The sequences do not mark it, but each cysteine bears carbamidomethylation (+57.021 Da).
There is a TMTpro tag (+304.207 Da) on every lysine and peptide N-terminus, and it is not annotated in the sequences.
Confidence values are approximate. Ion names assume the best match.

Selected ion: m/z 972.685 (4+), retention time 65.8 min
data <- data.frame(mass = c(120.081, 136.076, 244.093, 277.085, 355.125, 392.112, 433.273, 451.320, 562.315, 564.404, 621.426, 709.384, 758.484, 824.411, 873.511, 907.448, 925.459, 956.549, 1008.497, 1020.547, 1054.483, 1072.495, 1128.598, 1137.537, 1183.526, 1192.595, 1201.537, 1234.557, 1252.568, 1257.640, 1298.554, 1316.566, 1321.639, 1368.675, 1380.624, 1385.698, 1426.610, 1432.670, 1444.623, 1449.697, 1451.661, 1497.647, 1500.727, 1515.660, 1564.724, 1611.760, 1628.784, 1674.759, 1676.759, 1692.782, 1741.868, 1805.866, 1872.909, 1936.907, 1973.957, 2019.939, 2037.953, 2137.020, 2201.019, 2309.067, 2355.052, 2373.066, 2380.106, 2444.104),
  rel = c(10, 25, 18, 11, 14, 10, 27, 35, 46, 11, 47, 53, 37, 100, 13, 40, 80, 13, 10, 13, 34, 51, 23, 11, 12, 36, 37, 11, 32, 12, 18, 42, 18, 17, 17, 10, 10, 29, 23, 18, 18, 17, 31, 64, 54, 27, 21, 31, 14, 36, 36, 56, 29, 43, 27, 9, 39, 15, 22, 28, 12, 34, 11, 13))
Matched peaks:
- 451.320: y1 +K
- 564.404: y2 +L
- 621.426: y3 +G
- 758.484: y4 +H
- 873.511: y5 +D
- 1020.547: y6 +M(+15.99)
- 1192.595: y8 +GD
- 1321.639: y9 +E
- 1449.697: y10 +Q
- 1564.724: y11 +D
- 1692.782: y12 +Q
- 1805.866: y13 +L
- 1936.907: y14 +M
- 2037.953: y15 +T
- 2201.019: y16 +Y
- 2373.066: y18 +GD
- 2444.104: y19 +A
- 433.273: b1 +Q
- 562.315: b2 +E
- 709.384: b3 +F
- 824.411: b4 +D
- 925.459: b5 +T
- 1072.495: b6 +M(+15.99)
- 1201.537: b7 +E
- 1316.566: b8 +D
- 1444.623: b9 +Q
- 1515.660: b10 +A
- 956.549: y6-CH4SO
- 1128.598: y8-CH4SO
- 1257.640: y9-CH4SO
- 1385.698: y10-CH4SO
- 1432.670: y10-NH3
- 1500.727: y11-CH4SO
- 1628.784: y12-CH4SO
- 1674.759: y12-H2O
- 1741.868: y13-CH4SO
- 1872.909: y14-CH4SO
- 1973.957: y15-CH4SO
- 2019.939: y15-H2O
- 2137.020: y16-CH4SO
- 2309.067: y18-CH4SO
- 2355.052: y18-H2O
- 2380.106: y19-CH4SO
- 907.448: b5-H2O
- 1008.497: b6-CH4SO
- 1054.483: b6-H2O
- 1137.537: b7-CH4SO
- 1183.526: b7-H2O
- 1252.568: b8-CH4SO
- 1298.554: b8-H2O
- 1380.624: b9-CH4SO
- 1426.610: b9-H2O
- 1451.661: b10-CH4SO
- 1497.647: b10-H2O
- 244.093: internal DQ
- 277.085: internal M(+15.99)E
- 392.112: internal M(+15.99)ED
- 120.081: immonium F
- 136.076: immonium Y
Top candidate: QEFDTM(+15.99)EDQAGDYTMLQDQEGDM(+15.99)DHGLK (prob. 99%)
Modifications: oxidation on M6 and oxidation on M23; Theoretical neutral mass: 3886.7105 Da; Bonds covered: 25 of 27; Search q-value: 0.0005; Measured neutral mass: 3886.711 Da

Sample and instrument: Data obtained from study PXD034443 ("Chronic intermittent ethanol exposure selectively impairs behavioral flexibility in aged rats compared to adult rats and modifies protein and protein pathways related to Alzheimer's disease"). Species of origin: Rattus norvegicus. Sample conditions: material: hippocampus; time: aged (70 weeks old at start); tmt mix: ethanol gavage and water gavage rats; fraction: 5. The peptides result from digestion with trypsin. For these measurements the instrument was Q Exactive HF.